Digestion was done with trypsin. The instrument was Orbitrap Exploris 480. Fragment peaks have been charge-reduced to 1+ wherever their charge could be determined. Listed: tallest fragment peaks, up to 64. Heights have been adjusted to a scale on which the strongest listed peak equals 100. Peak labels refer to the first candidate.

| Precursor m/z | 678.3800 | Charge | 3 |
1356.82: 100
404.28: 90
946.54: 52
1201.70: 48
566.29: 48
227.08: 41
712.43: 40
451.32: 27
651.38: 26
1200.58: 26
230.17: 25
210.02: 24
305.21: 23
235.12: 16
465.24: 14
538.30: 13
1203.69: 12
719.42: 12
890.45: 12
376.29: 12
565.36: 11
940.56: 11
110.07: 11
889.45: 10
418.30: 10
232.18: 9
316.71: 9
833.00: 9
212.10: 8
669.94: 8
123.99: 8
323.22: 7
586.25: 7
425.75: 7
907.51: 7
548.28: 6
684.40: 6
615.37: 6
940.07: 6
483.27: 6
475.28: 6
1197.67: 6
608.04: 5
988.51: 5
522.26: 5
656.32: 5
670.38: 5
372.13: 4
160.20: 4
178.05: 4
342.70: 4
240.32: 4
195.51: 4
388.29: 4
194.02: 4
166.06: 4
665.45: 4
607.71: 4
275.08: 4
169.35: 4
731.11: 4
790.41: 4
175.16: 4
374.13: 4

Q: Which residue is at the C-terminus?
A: K, that is, lysine.

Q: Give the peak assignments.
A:
| m/z | ion |
|---|---|
| 451.32 | y1+ +K(+304.21) |
| 565.36 | y2+ +N |
| 712.43 | y3+ +F |
| 946.54 | y5+ +PH |
| 404.28 | b1+ +(+304.21)-V |
| 615.37 | b3+ +PN |
| 889.45 | b5+ +C(+57.02)N |
| 988.51 | b6+ +V |
| 376.29 | a1+ |
| 372.13 | PNC(+57.02) internal |
| 110.07 | imm H |
| 305.21 | intact tag |

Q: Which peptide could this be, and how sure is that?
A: (+304.21)-VPNC(+57.02)NVVPHFNK(+304.21) (confidence 99%)

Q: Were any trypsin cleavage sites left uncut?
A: Missed sites: 0.